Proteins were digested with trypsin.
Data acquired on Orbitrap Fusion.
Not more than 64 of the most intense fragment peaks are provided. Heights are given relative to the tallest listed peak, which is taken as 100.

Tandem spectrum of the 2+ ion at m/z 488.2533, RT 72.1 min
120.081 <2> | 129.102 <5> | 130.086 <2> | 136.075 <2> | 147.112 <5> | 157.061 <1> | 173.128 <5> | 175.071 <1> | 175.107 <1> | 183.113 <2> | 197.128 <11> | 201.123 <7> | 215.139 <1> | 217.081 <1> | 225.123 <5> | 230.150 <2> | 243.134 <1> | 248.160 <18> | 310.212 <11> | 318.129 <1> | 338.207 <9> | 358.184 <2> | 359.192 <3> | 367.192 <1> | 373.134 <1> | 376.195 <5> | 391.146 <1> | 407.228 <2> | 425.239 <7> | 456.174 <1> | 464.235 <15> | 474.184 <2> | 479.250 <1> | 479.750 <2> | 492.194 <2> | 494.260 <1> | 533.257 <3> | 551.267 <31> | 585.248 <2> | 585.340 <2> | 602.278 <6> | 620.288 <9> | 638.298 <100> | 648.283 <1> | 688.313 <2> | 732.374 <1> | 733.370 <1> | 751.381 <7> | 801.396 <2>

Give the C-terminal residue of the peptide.
Lysine, symbol K.

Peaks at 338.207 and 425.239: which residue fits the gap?
Subtraction gives 87.032, which matches the residue mass of serine (S) (87.032).

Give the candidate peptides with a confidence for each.
(pyro)-QLISSSETK
Certainty: 0.99

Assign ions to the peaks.
638.298 → y6
551.267 → y5
248.160 → y2
464.235 → y4
197.128 → a2
310.212 → a3
338.207 → b3
620.288 → y6-H2O
201.123 → internal-IS
751.381 → y7
425.239 → b4
225.123 → b2
147.112 → y1
129.102 → y1-H2O
173.128 → internal-IS-CO
376.195 → y7^2+
533.257 → y5-H2O
359.192 → y3-H2O
130.086 → y1-NH3
230.150 → y2-H2O
407.228 → b4-H2O
183.113 → internal-IS-H2O
479.750 → precursor-H2O^2+ M+1
479.250 → precursor-H2O^2+
318.129 → internal-SET
175.071 → internal-SS
391.146 → internal-SSSE
494.260 → b5-H2O
157.061 → internal-SS-H2O
367.192 → y7-H2O^2+
733.370 → y7-H2O
217.081 → internal-SE

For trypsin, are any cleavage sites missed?
Zero.

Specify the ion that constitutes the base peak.
The peak at m/z 638.298 is assigned to y6, which represents the last 6 residues (SSSETK), charge 1+.